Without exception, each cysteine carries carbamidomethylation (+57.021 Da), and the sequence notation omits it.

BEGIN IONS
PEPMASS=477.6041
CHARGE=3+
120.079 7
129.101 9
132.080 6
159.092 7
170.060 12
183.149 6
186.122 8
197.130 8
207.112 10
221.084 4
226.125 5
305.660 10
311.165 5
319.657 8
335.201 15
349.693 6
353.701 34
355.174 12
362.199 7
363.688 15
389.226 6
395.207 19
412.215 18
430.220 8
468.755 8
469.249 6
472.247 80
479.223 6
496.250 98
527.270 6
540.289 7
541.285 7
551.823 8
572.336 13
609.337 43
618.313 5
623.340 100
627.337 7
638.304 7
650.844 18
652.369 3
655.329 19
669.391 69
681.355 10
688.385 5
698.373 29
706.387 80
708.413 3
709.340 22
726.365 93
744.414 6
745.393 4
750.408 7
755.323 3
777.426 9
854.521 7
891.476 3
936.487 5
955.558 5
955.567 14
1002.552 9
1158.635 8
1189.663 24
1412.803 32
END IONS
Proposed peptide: QLSFTGKPPLSQK [90%]
Formula: C65H107N17O19
Share of listed intensity explained: 16%
Bond coverage: 7 of 12
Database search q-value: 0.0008
Precursor neutral mass: 1429.790 Da
Fragment assignments:
- 362.199: y3
- 572.336: y5
- 669.391: y6
- 335.201: y6²⁺
- 854.521: y8
- 955.558: y9
- 551.823: y10²⁺
- 1189.663: y11
- 129.101: y1-H2O
- 652.369: y6-NH3
- 744.414: b7-H2O
- 745.393: b7-NH3
- 120.079: Imm-F

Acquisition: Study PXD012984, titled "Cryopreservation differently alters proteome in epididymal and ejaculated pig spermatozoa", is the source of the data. The material is from Sus scrofa domesticus. Conditions of this sample: material: spermatozoa. Digestion was done with trypsin. Data were collected on TripleTOF 5600.